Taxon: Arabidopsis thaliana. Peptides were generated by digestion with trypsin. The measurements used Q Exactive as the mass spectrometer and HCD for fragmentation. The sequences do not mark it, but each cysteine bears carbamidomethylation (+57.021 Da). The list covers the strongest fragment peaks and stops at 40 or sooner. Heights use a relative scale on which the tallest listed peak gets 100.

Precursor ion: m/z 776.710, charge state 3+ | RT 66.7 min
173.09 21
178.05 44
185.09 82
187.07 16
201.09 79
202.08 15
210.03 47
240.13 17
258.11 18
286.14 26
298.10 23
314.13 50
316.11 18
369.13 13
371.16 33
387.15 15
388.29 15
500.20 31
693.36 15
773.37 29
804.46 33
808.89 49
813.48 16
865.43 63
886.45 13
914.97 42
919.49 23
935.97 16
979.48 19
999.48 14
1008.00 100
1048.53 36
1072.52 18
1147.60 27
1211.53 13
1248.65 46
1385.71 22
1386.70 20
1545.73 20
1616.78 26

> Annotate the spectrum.
- 388.29: y3
- 804.46: y6
- 919.49: y7
- 1048.53: y8
- 1147.60: y9
- 1248.65: y10
- 1385.71: y11
- 693.36: y11^2
- 1545.73: y12
- 773.37: y12^2
- 1616.78: y13
- 808.89: y13^2
- 865.43: y14^2
- 914.97: y15^2
- 979.48: y16^2
- 1008.00: y17^2
- 1072.52: y18^2
- 185.09: b2
- 314.13: b3
- 371.16: b4
- 500.20: b5
- 999.48: y17-NH3^2
- 286.14: a3
- 173.09: AE-CO internal
- 187.07: EG internal
- 201.09: AE internal
- 258.11: AEG internal
- 298.10: EGE-H2O internal
- 316.11: EGE internal
- 369.13: ACH internal
- 387.15: AEGE internal

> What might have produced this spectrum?
(ac)-AAEGEVIACHTVEDWTEKLK
Match confidence: confident, 99%

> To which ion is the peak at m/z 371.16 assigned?
m/z: 371.16 | Ion: b4 | Description: the first 4 residues (AAEG), charge 1+

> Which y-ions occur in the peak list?
y3, y6, y7, y8, y9, y10, y11, y12, y13, y14, y15, y16, y17 and y18.